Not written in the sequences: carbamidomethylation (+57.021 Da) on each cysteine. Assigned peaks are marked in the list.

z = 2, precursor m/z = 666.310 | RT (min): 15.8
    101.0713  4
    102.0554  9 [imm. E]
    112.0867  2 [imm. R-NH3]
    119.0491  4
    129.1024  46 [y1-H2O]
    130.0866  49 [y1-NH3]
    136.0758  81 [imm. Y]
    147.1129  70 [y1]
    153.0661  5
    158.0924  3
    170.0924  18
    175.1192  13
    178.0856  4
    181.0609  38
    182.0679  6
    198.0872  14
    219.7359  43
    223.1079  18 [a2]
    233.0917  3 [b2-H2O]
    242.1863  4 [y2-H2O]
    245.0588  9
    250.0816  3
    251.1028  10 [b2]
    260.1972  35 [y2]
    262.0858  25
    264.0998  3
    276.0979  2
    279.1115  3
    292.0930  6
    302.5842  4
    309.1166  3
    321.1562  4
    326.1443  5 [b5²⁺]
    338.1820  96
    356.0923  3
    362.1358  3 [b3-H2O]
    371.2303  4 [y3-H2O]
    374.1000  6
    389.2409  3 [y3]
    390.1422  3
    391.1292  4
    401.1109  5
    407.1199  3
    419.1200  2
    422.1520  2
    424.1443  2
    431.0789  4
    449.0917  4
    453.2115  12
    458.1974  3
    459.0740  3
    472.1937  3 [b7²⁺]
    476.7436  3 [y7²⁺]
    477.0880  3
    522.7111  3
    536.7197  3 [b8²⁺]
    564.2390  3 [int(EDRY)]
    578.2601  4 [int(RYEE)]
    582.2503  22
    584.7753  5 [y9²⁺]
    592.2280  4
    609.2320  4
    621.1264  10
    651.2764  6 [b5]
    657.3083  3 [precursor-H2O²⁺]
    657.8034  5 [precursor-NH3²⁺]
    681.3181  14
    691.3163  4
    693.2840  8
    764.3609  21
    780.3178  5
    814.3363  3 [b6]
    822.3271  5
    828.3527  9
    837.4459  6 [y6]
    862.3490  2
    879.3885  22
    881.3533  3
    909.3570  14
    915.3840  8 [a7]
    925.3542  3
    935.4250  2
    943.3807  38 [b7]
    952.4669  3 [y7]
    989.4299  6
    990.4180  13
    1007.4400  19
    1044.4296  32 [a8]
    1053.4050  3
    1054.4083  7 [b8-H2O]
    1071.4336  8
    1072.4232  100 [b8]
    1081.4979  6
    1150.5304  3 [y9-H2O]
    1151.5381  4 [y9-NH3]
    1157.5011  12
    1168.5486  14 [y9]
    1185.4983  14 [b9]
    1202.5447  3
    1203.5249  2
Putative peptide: YSEDRYEEIK
Estimated confidence: 99%
Backbone bonds with an ion: 9 of 9
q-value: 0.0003
Protein match: Elongation factor 1-alpha (PF3D7_1357000, Q8I0P6)
Location: 160-169
Stretches of unproven order: none

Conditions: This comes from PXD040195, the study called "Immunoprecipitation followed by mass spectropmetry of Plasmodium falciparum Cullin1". The sample material stems from Plasmodium falciparum 3D7. Conditions of this sample: material: parasite lysate (asexual erythrocytic stages); genotype: GFP-expressing control; treatment: GFP-Trap immunoprecipitation; time: asynchronous culture; medium: RPMI 1640-albumax with human erythrocytes; extract: GFP-Trap eluate, in-gel tryptic digest. The enzyme used for digestion was trypsin. Data were collected with HCD fragmentation on Q Exactive HF.